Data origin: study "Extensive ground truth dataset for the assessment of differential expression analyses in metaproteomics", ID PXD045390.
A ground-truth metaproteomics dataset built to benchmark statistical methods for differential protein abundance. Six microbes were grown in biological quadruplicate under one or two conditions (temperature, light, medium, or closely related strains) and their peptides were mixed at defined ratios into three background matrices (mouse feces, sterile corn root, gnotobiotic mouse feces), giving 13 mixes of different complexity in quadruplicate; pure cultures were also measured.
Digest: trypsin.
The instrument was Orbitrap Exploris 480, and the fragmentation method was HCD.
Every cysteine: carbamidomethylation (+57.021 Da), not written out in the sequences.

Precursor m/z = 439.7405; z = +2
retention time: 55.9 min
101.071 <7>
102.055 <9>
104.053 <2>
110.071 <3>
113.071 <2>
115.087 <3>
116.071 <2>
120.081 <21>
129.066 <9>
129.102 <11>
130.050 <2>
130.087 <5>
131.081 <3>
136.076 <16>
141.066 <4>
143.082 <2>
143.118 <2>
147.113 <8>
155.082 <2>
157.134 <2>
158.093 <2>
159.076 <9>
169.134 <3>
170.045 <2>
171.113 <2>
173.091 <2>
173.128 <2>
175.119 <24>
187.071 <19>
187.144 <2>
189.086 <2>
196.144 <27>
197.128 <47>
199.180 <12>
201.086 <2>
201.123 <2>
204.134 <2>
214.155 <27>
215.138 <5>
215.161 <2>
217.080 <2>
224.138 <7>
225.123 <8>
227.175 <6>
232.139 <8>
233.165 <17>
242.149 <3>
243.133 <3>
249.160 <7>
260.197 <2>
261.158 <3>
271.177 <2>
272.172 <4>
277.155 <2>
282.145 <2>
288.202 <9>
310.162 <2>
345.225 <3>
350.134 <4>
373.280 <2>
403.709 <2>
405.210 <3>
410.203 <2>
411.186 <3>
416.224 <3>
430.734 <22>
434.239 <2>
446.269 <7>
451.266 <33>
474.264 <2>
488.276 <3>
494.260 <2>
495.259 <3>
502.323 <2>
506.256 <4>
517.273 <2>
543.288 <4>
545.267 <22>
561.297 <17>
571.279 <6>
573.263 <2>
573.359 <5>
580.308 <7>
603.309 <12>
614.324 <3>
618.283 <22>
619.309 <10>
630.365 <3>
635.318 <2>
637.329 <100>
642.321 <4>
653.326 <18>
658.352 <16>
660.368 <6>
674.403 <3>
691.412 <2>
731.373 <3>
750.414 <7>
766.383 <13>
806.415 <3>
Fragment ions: [(101.071, "a1"), (102.055, "immonium E"), (136.076, "immonium Y"), (158.093, "y1-17"), (175.119, "y1"), (214.155, "a2"), (215.161, "a2+i"), (224.138, "b2-18"), (225.123, "b2-17"), (242.149, "b2"), (271.177, "a3"), (282.145, "b3-17"), (288.202, "y2"), (310.162, "y5-18^2"), (350.134, "internal-GEY"), (410.203, "b4-18"), (411.186, "b4-17"), (430.734, "prec-18^2"), (434.239, "y3-17"), (451.266, "y3"), (573.263, "b5-18"), (580.308, "y4"), (637.329, "y5"), (750.414, "y6")]
Proposed peptides:
1. QIGEYLR [0.98]
Modified residues: none
Formula: C39H63N11O12
Matched intensity: 38%
Bonds covered: 6 of 6
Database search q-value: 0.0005
Observed mass: 877.466 Da
Residues whose order the peaks leave open: none